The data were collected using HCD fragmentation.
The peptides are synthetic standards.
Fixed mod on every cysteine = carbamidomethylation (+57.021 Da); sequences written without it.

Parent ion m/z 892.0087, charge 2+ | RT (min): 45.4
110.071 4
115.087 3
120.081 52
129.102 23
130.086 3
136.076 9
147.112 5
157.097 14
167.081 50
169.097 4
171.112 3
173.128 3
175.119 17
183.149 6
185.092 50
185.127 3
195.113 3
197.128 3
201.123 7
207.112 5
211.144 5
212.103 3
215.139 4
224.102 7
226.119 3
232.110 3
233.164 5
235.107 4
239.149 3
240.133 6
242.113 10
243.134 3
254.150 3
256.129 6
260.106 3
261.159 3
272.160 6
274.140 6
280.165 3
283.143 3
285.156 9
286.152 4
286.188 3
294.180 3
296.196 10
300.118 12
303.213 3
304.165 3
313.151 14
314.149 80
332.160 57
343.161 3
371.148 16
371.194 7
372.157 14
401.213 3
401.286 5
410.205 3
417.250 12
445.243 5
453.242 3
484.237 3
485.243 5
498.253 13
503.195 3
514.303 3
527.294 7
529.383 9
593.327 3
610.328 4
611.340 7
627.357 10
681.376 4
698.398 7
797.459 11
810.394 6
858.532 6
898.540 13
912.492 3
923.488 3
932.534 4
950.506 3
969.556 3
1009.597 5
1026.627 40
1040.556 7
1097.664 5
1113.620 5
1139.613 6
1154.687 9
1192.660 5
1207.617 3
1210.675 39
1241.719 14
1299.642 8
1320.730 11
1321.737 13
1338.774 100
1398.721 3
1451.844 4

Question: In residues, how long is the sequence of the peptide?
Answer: The peptide has 17 residues.

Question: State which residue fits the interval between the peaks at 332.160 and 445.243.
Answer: With a residue mass of 113.084, leucine or isoleucine (L/I) matches the gap of 113.083.

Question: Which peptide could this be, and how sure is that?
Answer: PSFLPSGAPASLEILRK [very high]

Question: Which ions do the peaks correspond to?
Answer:
| m/z | ion |
|---|---|
| 120.081 | immonium F |
| 129.102 | y1-H2O |
| 130.086 | y1-NH3 |
| 147.112 | y1 |
| 157.097 | a2 |
| 167.081 | b2-H2O |
| 169.097 | AP internal |
| 173.128 | SL-CO internal |
| 183.149 | LP-CO internal |
| 185.092 | b2 |
| 201.123 | SL internal |
| 207.112 | SF-CO internal |
| 211.144 | LP internal |
| 215.139 | LE-CO internal |
| 224.102 | PSG-H2O internal |
| 226.119 | GAP internal |
| 233.164 | FL-CO internal |
| 235.107 | SF internal |
| 240.133 | APA internal |
| 242.113 | PSG internal |
| 243.134 | LE internal |
| 254.150 | ASL-H2O internal |
| 256.129 | PAS internal |
| 261.159 | FL internal |
| 272.160 | ASL internal |
| 286.188 | y2-NH3 |
| 303.213 | y2 |
| 304.165 | a3 |
| 313.151 | PSGA internal |
| 314.149 | b3-H2O |
| 332.160 | b3 |
| 410.205 | PSGAP internal |
| 417.250 | a4 |
| 445.243 | b4 |
| 498.253 | PASLE internal |
| 529.383 | y4 |
| 611.340 | PASLEI internal |
| 858.532 | y7 |
| 1009.597 | y9-NH3 |
| 1026.627 | y9 |
| 1097.664 | y10 |
| 1154.687 | y11 |
| 1241.719 | y12 |
| 1321.737 | y13-NH3 |
| 1338.774 | y13 |
| 1451.844 | y14 |

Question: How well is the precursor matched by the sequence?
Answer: Calculated m/z 892.0093 implies an error of -0.6 ppm.